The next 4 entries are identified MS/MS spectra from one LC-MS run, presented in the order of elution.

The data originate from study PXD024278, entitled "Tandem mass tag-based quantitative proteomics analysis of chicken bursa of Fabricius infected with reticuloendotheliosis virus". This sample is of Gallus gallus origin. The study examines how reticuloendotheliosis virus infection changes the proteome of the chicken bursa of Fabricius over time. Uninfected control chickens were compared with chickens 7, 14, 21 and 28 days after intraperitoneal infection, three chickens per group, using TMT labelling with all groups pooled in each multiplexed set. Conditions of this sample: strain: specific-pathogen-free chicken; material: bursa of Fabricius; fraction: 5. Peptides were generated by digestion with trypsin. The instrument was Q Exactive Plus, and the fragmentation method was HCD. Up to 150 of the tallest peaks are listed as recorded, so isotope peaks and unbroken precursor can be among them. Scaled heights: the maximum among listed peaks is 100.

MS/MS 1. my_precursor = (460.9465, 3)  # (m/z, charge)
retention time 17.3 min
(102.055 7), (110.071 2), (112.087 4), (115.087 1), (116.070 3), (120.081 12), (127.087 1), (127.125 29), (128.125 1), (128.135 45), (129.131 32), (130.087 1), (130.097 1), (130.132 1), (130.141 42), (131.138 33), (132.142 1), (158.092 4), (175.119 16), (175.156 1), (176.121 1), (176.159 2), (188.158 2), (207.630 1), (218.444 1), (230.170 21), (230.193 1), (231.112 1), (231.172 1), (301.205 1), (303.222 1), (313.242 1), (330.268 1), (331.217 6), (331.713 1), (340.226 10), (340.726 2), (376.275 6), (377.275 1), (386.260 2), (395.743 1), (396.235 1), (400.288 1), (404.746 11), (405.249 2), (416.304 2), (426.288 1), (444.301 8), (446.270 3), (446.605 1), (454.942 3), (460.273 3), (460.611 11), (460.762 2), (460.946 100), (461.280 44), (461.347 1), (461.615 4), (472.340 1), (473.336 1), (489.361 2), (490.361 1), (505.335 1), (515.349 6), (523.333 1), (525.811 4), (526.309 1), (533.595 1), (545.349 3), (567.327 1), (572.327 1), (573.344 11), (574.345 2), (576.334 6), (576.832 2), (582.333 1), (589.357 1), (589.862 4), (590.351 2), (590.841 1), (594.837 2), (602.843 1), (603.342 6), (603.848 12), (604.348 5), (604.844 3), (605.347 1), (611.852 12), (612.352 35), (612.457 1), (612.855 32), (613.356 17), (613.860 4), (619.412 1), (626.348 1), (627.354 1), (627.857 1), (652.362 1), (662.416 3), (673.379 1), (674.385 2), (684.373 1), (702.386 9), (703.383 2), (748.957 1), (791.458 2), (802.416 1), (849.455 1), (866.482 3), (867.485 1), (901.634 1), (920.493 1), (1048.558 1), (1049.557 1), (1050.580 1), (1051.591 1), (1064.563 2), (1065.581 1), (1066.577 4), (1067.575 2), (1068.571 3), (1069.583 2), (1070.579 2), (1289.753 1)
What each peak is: 175.119 -> y1 | 340.226 -> y3(2+) | 404.746 -> y4(2+) | 525.811 -> y6(2+) | 331.217 -> b1 | 444.301 -> b2 | 573.344 -> b3 | 702.386 -> b4 | 849.455 -> b5 | 158.092 -> y1-NH3 | 515.349 -> y2-NH3 | 662.416 -> y3-NH3 | 331.713 -> y3-NH3(2+) | 791.458 -> y4-NH3 | 395.743 -> y4-H2O(2+) | 396.235 -> y4-NH3(2+) | 426.288 -> b2-H2O | 684.373 -> b4-H2O | 303.222 -> a1 | 416.304 -> a2 | 545.349 -> a3 | 454.942 -> p-H2O(3+) | 460.946 -> p(3+) | 102.055 -> imm(E) | 112.087 -> imm(R-NH3) | 120.081 -> imm(F) | 230.170 -> whole tag | 127.125 -> reporter ion | 128.125 -> reporter ion | 128.135 -> reporter ion | 129.131 -> reporter ion | 130.132 -> reporter ion | 130.141 -> reporter ion | 131.138 -> reporter ion | 132.142 -> reporter ion+i | 176.121 -> y1+i | 231.172 -> whole tag+i | 340.726 -> y3(2+)+i | 405.249 -> y4(2+)+i | 461.280 -> p(3+)+i | 461.615 -> p(3+)+2i | 526.309 -> y6(2+)+i | 574.345 -> b3+i
Best match: (tmt)-TLEEFK(tmt)R
How sure: 99%
Modified residues: a TMT 6/10/11-plex tag on the N-terminus and a TMT 6/10/11-plex tag on K6
Precursor error: -0.1 ppm
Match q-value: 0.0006
Measured neutral mass: 1379.818 Da

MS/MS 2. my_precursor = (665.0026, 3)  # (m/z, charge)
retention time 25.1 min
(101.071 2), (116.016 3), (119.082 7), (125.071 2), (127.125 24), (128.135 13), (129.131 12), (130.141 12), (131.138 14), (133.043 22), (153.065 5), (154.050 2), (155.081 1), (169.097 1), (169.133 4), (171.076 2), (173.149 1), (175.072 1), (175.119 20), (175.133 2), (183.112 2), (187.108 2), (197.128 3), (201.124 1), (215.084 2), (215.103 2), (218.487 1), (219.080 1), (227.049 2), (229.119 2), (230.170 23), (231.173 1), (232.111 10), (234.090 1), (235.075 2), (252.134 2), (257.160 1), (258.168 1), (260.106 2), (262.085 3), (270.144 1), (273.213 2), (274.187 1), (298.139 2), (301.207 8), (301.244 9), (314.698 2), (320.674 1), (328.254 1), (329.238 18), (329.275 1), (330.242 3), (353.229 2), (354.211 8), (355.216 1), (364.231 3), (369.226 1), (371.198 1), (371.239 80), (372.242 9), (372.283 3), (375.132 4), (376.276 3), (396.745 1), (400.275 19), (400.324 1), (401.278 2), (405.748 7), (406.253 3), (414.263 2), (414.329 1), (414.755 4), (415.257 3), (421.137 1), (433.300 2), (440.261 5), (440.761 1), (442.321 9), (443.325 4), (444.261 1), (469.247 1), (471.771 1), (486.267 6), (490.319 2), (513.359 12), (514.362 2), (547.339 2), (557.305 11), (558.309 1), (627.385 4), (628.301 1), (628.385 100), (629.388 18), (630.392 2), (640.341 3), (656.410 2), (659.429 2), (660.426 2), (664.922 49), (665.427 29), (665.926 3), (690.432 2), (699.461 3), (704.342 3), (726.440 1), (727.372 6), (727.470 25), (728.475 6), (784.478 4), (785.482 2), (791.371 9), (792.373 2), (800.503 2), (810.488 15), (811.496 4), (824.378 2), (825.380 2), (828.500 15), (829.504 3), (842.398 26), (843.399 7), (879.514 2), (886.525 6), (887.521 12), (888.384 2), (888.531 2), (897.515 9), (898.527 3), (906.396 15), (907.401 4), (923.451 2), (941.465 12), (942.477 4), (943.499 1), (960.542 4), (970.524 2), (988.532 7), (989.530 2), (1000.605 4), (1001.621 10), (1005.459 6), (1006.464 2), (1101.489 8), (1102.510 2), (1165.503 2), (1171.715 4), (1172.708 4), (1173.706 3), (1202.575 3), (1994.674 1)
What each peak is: 175.119 -> y1 | 274.187 -> y2 | 371.239 -> y3 | 486.267 -> y4 | 557.305 -> y5 | 704.342 -> y6 | 791.371 -> y7 | 906.396 -> y8 | 1005.459 -> y9 | 1165.503 -> y10 | 301.207 -> b1 | 400.275 -> b2 | 513.359 -> b3 | 628.385 -> b4 | 828.500 -> b6 | 988.532 -> b7 | 257.160 -> y2-NH3 | 353.229 -> y3-H2O | 354.211 -> y3-NH3 | 640.341 -> y6-CH4SO | 727.372 -> y7-CH4SO | 842.398 -> y8-CH4SO | 888.384 -> y8-H2O | 941.465 -> y9-CH4SO | 810.488 -> b6-H2O | 970.524 -> b7-H2O | 273.213 -> a1 | 372.283 -> a2 | 800.503 -> a6 | 960.542 -> a7 | 169.133 -> int. PV-CO | 183.112 -> int. VT-H2O | 187.108 -> int. DV-CO | 197.128 -> int. PV | 201.124 -> int. VT | 215.103 -> int. DV | 219.080 -> int. M(ox)A | 229.119 -> int. LD | 232.111 -> int. C(cam)V-CO | 234.090 -> int. TC(cam)-CO | 235.075 -> int. SM(ox) | 260.106 -> int. C(cam)V | 262.085 -> int. TC(cam) | 375.132 -> int. C(cam)VD | 421.137 -> int. DSM(ox)A | 133.043 -> imm(C(cam)) | 230.170 -> whole tag | 127.125 -> reporter ion | 128.135 -> reporter ion | 129.131 -> reporter ion | 130.141 -> reporter ion | 131.138 -> reporter ion | 231.173 -> whole tag+i | 355.216 -> y3-NH3+i | 372.242 -> y3+i | 401.278 -> b2+i | 514.362 -> b3+i | 558.309 -> y5+i | 629.388 -> b4+i | 630.392 -> b4+2i | 792.373 -> y7+i | 811.496 -> b6-H2O+i | 829.504 -> b6+i | 843.399 -> y8-CH4SO+i | 907.401 -> y8+i | 989.530 -> b7+i | 1006.464 -> y9+i
Best match: (tmt)-AVLDVTC(cam)VDSM(ox)ADPVR
How sure: 99%
Modified residues: a TMT 6/10/11-plex tag on the N-terminus, carbamidomethylation on C7 and oxidation on M11
Precursor error: +0.0 ppm
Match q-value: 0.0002
Measured neutral mass: 1991.986 Da

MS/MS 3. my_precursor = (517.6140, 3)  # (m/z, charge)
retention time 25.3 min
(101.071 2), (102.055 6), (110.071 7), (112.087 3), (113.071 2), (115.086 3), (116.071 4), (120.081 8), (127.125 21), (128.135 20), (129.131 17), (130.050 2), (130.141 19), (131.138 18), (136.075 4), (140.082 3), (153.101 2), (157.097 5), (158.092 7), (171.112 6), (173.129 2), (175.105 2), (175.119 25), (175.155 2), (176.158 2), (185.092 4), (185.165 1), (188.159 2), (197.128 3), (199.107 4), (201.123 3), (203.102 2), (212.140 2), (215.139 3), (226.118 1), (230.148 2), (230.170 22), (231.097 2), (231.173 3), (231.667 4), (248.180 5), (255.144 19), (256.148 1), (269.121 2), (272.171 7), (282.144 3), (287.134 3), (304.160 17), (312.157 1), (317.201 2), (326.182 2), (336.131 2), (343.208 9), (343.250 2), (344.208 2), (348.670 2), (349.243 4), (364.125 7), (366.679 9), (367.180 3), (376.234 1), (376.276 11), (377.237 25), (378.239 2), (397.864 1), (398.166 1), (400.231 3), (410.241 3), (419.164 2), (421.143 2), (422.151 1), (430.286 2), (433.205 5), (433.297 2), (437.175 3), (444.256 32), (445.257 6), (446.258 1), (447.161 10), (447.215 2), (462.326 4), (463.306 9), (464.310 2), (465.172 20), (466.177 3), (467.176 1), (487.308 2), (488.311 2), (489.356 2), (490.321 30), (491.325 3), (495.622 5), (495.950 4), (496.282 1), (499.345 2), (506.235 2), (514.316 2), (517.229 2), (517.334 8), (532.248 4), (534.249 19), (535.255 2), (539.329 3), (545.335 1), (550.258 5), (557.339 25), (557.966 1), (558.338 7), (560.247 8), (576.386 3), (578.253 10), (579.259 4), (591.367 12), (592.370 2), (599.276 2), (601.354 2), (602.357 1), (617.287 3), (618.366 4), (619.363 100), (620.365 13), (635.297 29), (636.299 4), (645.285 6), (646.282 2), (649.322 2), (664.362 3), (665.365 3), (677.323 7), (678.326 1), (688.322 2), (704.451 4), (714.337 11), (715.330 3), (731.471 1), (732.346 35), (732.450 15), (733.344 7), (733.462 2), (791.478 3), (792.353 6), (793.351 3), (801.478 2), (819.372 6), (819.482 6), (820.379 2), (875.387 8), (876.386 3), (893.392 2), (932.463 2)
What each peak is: 175.119 -> y1 | 304.160 -> y2 | 433.205 -> y3 | 534.249 -> y4 | 635.297 -> y5 | 732.346 -> y6 | 366.679 -> y6(2+) | 932.463 -> y8 | 377.237 -> b1 | 490.321 -> b2 | 619.363 -> b3 | 732.450 -> b4 | 819.482 -> b5 | 158.092 -> y1-NH3 | 287.134 -> y2-NH3 | 617.287 -> y5-H2O | 714.337 -> y6-H2O | 715.330 -> y6-NH3 | 601.354 -> b3-H2O | 349.243 -> a1 | 462.326 -> a2 | 591.367 -> a3 | 704.451 -> a4 | 157.097 -> int. SP-CO | 171.112 -> int. PT-CO | 173.129 -> int. IS-CO | 185.092 -> int. SP | 199.107 -> int. PT | 201.123 -> int. IS | 203.102 -> int. TT | 231.097 -> int. TE | 102.055 -> imm(E) | 112.087 -> imm(R-NH3) | 120.081 -> imm(F) | 230.170 -> whole tag | 127.125 -> reporter ion | 128.135 -> reporter ion | 129.131 -> reporter ion | 130.141 -> reporter ion | 131.138 -> reporter ion | 231.173 -> whole tag+i | 367.180 -> y6(2+)+i | 378.239 -> b1+i | 491.325 -> b2+i | 535.255 -> y4+i | 592.370 -> a3+i | 620.365 -> b3+i | 636.299 -> y5+i | 733.344 -> y6+i
Best match: (tmt)-FIEISPTTEER
How sure: 99%
Modified residues: a TMT 6/10/11-plex tag on the N-terminus
Precursor error: +0.7 ppm
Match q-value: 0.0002
From protein: RNA binding motif protein 12B (RBM12B, Q5ZHZ9)
Measured neutral mass: 1549.820 Da

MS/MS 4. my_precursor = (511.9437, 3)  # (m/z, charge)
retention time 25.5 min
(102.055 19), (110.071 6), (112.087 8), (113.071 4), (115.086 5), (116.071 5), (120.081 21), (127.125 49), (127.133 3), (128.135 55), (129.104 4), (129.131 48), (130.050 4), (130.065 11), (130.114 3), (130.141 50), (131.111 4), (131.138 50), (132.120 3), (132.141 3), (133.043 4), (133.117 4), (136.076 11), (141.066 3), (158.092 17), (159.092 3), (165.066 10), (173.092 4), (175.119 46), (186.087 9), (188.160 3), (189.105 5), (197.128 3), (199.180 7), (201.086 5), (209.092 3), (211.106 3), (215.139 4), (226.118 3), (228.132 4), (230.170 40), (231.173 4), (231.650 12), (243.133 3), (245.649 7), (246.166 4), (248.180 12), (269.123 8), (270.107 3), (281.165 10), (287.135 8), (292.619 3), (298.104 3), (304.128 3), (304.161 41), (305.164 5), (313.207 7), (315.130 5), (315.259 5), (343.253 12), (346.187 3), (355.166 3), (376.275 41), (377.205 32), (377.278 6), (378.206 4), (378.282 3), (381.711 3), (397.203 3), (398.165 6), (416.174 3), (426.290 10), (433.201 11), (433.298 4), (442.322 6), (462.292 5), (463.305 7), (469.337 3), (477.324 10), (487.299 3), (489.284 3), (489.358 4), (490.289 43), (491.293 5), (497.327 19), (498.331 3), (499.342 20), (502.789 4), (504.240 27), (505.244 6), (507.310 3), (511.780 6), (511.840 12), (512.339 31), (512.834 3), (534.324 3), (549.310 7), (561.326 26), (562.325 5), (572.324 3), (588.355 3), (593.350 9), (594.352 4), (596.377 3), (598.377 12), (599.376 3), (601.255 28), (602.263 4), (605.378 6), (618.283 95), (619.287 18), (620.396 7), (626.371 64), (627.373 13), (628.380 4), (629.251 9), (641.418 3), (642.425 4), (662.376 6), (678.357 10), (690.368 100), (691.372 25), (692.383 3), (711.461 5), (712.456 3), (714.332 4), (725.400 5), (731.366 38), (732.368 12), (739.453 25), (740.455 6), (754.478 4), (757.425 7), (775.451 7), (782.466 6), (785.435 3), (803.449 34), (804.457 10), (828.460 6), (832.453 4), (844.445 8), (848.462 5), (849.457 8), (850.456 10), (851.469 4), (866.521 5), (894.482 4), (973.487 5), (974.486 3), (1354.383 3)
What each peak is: 175.119 -> y1 | 304.161 -> y2 | 433.201 -> y3 | 504.240 -> y4 | 618.283 -> y5 | 731.366 -> y6 | 844.445 -> y7 | 973.487 -> y8 | 377.205 -> b1 | 490.289 -> b2 | 561.326 -> b3 | 690.368 -> b4 | 803.449 -> b5 | 158.092 -> y1-NH3 | 287.135 -> y2-NH3 | 416.174 -> y3-NH3 | 601.255 -> y5-NH3 | 426.290 -> b2-CH4SO | 497.327 -> b3-CH4SO | 626.371 -> b4-CH4SO | 739.453 -> b5-CH4SO | 785.435 -> b5-H2O | 462.292 -> a2 | 662.376 -> a4 | 173.092 -> int. AE-CO | 186.087 -> int. NA | 201.086 -> int. AE | 215.139 -> int. EL-CO | 228.132 -> int. IN | 243.133 -> int. EL | 315.130 -> int. NAE | 102.055 -> imm(E) | 112.087 -> imm(R-NH3) | 230.170 -> whole tag | 127.125 -> reporter ion | 127.133 -> reporter ion | 128.135 -> reporter ion | 129.131 -> reporter ion | 130.141 -> reporter ion | 131.138 -> reporter ion | 132.141 -> reporter ion+i | 231.173 -> whole tag+i | 305.164 -> y2+i | 378.206 -> b1+i | 491.293 -> b2+i | 498.331 -> b3-CH4SO+i | 505.244 -> y4+i | 562.325 -> b3+i | 602.263 -> y5-NH3+i | 619.287 -> y5+i | 627.373 -> b4-CH4SO+i | 628.380 -> b4-CH4SO+2i | 691.372 -> b4+i | 732.368 -> y6+i | 740.455 -> b5-CH4SO+i | 804.457 -> b5+i | 974.486 -> y8+i
Best match: (tmt)-M(ox)LAELINAEER
How sure: 99%
Modified residues: a TMT 6/10/11-plex tag on the N-terminus and oxidation on M1
Precursor error: +1.4 ppm
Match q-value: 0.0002
From protein: DNA mismatch repair protein Msh6 (MSH6, E1BYJ2)
Measured neutral mass: 1532.809 Da